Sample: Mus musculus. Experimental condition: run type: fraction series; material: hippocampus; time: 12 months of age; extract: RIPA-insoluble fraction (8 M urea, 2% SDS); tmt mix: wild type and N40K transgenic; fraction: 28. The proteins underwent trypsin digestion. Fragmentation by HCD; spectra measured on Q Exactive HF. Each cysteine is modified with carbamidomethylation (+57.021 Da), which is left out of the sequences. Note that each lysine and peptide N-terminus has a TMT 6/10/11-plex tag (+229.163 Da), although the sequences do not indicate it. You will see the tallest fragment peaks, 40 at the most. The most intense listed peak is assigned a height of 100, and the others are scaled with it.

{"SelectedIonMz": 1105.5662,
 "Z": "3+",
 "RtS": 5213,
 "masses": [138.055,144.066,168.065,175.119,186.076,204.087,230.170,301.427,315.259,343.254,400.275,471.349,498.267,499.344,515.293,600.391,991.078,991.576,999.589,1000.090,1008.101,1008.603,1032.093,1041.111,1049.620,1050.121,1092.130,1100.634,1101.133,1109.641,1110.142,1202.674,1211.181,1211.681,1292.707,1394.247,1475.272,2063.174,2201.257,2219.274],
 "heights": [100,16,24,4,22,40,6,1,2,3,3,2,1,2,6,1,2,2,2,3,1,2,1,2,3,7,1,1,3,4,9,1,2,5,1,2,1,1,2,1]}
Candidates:
#1 LGVTN(HexNAc4Hex3)ASLVLFRPGSVR via the M+1 peak	90%
Modified residues: an N-glycan of composition HexNAc4Hex3 on N5
Calculated monoisotopic mass: 3312.6650 Da
Source protein: Limbic system-associated membrane protein (Lsamp, A0ABA7IW12)
Protein's organism: Mus musculus
Observed mass: 3313.677 Da (M+1 peak)
Order taken from the database: N5-R12, P13-V16
Annotation: 175.119 y1; 515.293 y5; 343.254 b1; 400.275 b2; 499.344 b3; 600.391 b4; 498.267 y5-NH3; 315.259 a1; 471.349 a3; 138.055 HexNAc fragment; 144.066 HexNAc fragment; 168.065 HexNAc-2H2O; 186.076 HexNAc-H2O; 204.087 HexNAc; 1008.101 Y0(2+); 1109.641 Y1(2+); 1211.181 Y2(2+); 230.170 intact tag; 1008.603 Y0(2+) 13C; 1110.142 Y1(2+) 13C; 1211.681 Y2(2+) 13C